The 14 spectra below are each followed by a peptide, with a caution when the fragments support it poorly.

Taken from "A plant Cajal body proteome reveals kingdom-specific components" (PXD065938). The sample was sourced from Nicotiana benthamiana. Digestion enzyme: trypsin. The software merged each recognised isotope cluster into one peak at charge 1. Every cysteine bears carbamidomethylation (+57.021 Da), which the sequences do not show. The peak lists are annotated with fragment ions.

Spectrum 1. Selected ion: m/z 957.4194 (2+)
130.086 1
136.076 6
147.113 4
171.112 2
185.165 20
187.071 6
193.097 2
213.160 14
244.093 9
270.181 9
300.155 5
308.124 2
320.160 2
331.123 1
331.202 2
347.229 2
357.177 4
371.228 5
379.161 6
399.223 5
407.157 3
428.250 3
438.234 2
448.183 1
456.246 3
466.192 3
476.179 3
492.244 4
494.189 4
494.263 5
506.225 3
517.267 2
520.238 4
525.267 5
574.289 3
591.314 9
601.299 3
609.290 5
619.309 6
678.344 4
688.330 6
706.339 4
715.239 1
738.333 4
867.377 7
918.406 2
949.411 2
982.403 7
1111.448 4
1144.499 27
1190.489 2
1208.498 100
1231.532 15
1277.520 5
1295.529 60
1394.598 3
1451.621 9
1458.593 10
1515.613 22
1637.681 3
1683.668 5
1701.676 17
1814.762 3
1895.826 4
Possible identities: no confident match

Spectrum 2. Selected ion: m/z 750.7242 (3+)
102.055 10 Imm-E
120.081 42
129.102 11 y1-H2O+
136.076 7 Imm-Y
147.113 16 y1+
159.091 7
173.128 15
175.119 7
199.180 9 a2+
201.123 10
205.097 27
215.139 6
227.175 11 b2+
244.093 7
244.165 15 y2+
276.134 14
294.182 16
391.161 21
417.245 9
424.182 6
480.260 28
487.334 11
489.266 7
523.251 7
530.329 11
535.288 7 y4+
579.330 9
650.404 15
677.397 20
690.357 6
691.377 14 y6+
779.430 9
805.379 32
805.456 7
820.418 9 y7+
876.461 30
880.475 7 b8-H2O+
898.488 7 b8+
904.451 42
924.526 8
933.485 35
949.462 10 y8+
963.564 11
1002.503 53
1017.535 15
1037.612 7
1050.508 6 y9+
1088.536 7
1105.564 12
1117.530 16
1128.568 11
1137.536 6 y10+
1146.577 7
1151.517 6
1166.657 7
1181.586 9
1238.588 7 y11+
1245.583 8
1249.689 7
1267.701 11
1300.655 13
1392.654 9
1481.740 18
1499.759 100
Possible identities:
- LLVQEESVLTSTEEGVYQPK selected as M+1	good, 90%
Share of listed intensity explained: 16%
Residues whose order the peaks leave open: V3-V8, G15-V16, Y17-Q18

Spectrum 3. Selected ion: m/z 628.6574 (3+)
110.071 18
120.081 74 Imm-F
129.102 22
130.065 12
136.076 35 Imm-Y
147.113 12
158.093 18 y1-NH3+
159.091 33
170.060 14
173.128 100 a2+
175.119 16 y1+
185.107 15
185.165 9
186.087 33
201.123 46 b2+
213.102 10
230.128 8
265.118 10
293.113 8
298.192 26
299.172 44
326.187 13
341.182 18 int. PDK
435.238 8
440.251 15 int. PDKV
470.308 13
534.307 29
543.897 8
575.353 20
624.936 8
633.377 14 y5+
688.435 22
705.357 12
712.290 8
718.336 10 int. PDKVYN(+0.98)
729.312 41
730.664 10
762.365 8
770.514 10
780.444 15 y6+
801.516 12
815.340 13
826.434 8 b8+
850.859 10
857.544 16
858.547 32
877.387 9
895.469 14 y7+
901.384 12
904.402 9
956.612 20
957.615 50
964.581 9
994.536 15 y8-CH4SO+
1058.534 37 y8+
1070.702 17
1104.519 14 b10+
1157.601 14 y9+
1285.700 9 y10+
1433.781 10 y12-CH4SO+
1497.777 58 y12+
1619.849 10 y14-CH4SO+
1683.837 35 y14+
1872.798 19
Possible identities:
- SLADPDKVYN(+0.98)FIVM(+15.99)VR	firm, 98%
Mass error: +0.3 ppm
Share of listed intensity explained: 45%
Residues whose order the peaks leave open: S1-L2, A3-D4, P5-D6, I12-V15

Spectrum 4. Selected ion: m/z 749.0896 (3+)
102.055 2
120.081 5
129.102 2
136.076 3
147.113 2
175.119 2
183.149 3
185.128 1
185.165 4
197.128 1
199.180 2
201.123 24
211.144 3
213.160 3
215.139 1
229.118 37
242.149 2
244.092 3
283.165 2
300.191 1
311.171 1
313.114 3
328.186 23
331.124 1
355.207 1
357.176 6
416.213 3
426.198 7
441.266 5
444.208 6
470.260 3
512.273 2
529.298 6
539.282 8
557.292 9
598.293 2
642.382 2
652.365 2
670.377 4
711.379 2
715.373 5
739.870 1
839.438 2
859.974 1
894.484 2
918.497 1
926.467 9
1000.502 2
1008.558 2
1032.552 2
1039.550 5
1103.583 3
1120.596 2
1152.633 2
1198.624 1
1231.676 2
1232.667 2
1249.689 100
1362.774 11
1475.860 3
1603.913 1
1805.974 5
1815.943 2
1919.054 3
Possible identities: unidentified

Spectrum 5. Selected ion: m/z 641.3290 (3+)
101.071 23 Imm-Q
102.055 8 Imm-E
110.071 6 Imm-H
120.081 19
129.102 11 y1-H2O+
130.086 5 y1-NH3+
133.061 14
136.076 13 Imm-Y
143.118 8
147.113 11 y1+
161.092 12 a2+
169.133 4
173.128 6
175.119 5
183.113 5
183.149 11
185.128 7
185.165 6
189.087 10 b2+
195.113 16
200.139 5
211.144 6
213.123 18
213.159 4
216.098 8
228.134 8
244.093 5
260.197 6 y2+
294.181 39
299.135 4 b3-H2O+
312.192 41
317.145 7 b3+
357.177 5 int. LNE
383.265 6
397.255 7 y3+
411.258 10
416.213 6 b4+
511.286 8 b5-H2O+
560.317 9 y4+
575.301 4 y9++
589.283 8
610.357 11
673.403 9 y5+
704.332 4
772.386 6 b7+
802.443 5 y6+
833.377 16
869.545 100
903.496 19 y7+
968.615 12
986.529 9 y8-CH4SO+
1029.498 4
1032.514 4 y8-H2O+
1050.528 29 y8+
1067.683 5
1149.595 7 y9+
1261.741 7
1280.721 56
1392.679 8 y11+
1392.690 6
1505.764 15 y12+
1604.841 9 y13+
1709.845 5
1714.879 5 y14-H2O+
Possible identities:
- TSQVLNEVM(+15.99)TEIYHLK selected as M+1	firm, 99%
Share of listed intensity explained: 37%
Residues whose order the peaks leave open: T1-S2, N6-E7

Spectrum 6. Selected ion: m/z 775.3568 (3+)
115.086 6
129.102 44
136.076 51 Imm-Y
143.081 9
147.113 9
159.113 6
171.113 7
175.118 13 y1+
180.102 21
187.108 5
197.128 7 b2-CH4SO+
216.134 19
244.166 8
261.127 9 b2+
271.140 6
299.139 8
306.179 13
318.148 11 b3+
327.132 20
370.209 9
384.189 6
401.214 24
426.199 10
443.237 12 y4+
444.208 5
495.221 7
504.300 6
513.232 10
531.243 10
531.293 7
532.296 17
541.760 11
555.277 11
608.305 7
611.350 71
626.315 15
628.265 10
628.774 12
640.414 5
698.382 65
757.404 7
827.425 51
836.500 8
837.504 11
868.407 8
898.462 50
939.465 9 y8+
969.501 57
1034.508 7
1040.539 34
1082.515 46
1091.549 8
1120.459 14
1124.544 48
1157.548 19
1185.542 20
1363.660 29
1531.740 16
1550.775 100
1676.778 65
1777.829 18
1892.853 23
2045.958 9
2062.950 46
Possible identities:
- IM(+15.99)GLDTPSGGN(+0.98)TSHGYYLPNGR	speculative, 30%
- IM(+15.99)GLDTPSGGNTSHGYYLPNGR selected as M+1	speculative, 25%
The extra dalton could be deamidation or an isotope peak.

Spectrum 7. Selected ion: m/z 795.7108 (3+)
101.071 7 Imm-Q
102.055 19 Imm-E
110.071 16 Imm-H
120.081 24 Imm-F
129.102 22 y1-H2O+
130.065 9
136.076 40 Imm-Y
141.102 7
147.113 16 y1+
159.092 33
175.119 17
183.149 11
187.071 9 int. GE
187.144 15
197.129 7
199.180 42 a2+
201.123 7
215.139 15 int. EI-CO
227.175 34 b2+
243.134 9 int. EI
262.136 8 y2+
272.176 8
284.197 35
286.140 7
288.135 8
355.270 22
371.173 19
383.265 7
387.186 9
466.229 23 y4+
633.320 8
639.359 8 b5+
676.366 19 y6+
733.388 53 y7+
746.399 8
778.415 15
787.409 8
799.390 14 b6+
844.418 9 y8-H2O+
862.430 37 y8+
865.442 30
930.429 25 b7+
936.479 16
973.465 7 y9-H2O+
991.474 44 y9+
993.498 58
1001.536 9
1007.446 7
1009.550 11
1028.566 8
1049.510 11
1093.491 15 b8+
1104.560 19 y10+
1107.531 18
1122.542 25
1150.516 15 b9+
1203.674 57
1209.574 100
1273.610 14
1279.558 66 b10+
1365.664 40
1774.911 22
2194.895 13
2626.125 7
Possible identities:
- ILQHFCMYGEIEEGPLGFDK selected as M+2	firm, 99%
Share of listed intensity explained: 47%
Residues whose order the peaks leave open: Q3-F5, P15-L16, G17-F18

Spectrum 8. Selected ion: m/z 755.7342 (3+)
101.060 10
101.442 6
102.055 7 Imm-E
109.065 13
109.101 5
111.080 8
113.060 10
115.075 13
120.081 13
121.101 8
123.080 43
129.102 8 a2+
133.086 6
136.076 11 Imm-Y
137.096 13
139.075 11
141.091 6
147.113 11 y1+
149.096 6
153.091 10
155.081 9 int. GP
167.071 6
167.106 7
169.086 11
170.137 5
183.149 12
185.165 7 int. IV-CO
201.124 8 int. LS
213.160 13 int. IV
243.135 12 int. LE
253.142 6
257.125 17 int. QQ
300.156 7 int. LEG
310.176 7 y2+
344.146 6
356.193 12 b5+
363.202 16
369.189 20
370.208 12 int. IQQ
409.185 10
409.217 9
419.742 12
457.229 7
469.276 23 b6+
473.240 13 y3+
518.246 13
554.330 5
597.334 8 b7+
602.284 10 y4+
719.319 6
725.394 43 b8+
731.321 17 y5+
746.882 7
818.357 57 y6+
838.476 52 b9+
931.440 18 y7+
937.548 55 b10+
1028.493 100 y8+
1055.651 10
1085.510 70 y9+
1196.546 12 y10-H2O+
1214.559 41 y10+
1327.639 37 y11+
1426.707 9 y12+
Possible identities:
- VGGAAIQQIVLEGPLSEEYYK selected as M+1	firm, 99%
Share of listed intensity explained: 67%
Residues whose order the peaks leave open: V1-A5

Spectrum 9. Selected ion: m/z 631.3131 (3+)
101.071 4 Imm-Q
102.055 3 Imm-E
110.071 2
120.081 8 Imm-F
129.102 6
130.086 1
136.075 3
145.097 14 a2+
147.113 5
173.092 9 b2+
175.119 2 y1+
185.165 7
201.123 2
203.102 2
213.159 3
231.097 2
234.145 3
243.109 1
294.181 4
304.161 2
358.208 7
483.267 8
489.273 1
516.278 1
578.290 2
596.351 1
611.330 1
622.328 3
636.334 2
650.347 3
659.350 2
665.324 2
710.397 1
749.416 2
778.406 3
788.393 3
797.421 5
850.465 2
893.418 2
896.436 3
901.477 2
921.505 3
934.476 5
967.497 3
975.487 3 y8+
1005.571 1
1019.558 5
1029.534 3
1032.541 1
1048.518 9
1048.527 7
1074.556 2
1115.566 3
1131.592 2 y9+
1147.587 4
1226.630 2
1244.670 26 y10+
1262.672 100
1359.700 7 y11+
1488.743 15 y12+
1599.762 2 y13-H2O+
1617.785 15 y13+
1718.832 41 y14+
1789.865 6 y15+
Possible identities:
- TATEEDIRPLFEEQGR selected as M+1	firm, 99%
Share of listed intensity explained: 38%
Residues whose order the peaks leave open: P9-G15

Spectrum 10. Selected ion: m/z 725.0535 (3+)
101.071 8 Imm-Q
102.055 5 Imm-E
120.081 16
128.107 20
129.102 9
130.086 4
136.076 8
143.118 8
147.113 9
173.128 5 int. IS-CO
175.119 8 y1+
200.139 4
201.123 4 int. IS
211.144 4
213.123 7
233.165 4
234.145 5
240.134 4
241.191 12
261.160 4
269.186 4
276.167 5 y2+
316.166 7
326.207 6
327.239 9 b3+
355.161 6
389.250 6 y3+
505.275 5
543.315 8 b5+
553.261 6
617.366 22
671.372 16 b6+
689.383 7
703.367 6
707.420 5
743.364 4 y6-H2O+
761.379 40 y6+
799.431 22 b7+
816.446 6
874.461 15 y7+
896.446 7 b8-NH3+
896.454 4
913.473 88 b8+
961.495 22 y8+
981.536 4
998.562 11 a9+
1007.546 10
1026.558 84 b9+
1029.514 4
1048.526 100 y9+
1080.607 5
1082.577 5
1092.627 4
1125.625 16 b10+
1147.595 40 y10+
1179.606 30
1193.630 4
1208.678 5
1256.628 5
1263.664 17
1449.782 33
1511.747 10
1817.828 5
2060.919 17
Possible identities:
- K(+14.02)AISEQQNLVSSLEQDLTR	tentative, 55%
- KAISE(+14.02)QQNLVSSLEQDLTR	speculative, 25%
Positional isomers that this scan does not fully resolve.

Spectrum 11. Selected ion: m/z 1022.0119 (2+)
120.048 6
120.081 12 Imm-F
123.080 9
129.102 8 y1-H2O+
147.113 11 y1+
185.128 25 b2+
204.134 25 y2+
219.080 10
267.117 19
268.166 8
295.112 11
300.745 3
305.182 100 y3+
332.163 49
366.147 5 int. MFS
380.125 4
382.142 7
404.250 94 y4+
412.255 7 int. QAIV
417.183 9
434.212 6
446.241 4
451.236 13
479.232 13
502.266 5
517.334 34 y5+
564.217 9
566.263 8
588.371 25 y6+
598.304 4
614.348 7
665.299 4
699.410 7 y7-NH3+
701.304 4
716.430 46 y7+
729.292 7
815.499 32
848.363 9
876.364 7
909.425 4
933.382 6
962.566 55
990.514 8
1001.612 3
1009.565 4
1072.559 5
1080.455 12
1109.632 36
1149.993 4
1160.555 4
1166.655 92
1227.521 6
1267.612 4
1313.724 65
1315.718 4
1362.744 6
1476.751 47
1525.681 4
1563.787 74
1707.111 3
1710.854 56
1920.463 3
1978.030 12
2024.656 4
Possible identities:
- LAMFSMFGFFFQAIVTGK selected as M+1	good, 85%
Share of listed intensity explained: 34%
Residues whose order the peaks leave open: L1-A2, M3-F11

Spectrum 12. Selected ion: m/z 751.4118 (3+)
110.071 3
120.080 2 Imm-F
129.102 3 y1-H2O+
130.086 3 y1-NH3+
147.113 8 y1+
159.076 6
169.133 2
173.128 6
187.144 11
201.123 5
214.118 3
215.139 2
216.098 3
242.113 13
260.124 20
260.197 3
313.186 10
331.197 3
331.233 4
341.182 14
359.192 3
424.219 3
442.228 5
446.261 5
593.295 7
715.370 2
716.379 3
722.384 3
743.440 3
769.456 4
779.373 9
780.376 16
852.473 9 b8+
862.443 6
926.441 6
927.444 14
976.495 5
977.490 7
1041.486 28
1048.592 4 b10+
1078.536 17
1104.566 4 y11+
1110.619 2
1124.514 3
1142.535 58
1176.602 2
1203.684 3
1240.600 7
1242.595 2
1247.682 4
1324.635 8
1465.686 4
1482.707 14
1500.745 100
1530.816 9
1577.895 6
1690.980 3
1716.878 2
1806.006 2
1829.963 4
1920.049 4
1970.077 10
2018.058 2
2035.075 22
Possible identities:
- RPLGM(+15.99)PLAPVVGAGSLNPVDFK selected as M+1	tentative, 55%

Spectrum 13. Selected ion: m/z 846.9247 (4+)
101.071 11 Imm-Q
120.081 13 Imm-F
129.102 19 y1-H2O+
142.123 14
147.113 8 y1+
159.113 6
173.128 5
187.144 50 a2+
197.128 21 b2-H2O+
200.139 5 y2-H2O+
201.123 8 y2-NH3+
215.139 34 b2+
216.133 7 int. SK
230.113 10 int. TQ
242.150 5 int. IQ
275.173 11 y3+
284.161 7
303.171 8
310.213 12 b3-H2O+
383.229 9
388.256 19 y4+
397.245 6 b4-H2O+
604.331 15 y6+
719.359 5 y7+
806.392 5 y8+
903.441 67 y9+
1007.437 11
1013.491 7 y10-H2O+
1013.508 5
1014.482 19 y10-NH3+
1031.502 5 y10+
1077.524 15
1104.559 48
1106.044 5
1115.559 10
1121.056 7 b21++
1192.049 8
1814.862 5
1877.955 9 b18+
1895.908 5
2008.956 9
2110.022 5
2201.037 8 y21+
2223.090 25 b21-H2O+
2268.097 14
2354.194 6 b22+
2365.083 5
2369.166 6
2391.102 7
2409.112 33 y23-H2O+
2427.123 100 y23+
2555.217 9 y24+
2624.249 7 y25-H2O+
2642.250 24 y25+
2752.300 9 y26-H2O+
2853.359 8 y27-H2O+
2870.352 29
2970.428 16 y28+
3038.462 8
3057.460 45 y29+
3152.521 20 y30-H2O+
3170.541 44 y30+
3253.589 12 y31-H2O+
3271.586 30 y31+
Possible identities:
- ITLSVTQSKPETGEVIGVFESIQPSDTDLGAK plus a calcium ion in place of two protons (+37.947 Da), site not determined	good, 90%

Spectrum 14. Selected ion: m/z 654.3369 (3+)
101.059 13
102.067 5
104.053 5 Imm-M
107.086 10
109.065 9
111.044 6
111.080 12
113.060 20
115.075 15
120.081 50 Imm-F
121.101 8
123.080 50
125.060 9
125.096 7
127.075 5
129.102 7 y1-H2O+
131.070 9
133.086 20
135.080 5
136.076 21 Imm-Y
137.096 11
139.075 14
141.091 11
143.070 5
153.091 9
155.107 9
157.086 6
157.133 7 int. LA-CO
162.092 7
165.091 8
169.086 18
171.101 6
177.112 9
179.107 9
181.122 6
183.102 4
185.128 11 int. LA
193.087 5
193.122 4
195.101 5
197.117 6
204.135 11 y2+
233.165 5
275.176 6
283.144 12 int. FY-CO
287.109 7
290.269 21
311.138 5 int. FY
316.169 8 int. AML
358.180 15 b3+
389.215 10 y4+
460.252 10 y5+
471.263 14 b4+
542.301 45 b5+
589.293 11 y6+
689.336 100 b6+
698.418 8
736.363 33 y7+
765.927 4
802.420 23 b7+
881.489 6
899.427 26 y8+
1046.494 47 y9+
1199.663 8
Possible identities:
- (+42.01)-LAMLAM(+15.99)LIFYFEAGQGK	good, 85%
Mass error: +2.6 ppm
Share of listed intensity explained: 53%
Residues whose order the peaks leave open: L1-M3, G14-Q15, G16-K17